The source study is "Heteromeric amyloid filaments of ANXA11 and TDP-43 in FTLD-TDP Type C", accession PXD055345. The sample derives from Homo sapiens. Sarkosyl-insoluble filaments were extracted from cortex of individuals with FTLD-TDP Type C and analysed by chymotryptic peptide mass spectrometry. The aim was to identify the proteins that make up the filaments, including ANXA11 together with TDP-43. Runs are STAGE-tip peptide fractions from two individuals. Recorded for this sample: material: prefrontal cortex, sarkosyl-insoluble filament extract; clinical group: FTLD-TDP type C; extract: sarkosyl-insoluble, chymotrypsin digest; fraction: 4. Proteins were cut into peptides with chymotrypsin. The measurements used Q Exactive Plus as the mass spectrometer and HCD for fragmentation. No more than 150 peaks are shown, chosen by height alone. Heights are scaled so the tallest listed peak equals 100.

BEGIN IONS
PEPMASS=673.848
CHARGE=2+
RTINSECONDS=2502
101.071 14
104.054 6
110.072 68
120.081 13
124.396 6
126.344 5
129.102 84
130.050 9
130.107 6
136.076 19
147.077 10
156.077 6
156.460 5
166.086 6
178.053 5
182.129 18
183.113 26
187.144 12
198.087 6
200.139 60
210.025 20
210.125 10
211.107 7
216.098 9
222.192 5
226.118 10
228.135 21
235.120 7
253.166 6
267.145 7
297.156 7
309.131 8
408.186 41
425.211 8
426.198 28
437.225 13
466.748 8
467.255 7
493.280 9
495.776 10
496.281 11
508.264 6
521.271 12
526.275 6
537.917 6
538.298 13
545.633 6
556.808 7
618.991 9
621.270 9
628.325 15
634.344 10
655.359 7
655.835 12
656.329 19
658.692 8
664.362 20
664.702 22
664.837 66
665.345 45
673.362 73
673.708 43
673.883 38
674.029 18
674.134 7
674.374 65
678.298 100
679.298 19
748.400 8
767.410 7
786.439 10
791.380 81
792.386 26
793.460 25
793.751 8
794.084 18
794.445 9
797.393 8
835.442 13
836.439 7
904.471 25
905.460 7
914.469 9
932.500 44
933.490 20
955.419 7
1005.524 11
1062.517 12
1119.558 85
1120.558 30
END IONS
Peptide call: QVGGTIIGSARC[+57.0215]Q
Probability: 0.99
PTMs: carbamidomethylation on C12; Molecular formula: C54H95N19O19S; Calculated monoisotopic mass: 1345.6772 Da; Explained intensity: 40%; Bonds covered: 8 of 12; Organism: Homo sapiens; Cleavage: one end was not made by the enzyme
Assigned peaks: a1 = 101.071 | y1-NH3 = 130.050 | y1 = 147.077 | internal GGT-H2O = 198.087 | a2 = 200.139 | b2-H2O = 210.125 | b2-NH3 = 211.107 | internal GGT = 216.098 | b2 = 228.135 | b3-H2O = 267.145 | b5-H2O = 425.211 | b5-NH3 = 426.198 | b6-H2O = 538.298 | y5 = 621.270 | precursor-H2O(2+) = 664.837 | precursor-H2O(2+) 13C = 665.345 | y6 = 678.298 | y6 13C = 679.298 | y7 = 791.380 | y7 13C = 792.386 | y8 = 904.471 | y9 = 1005.524 | y10 = 1062.517 | y11 = 1119.558 | y11 13C = 1120.558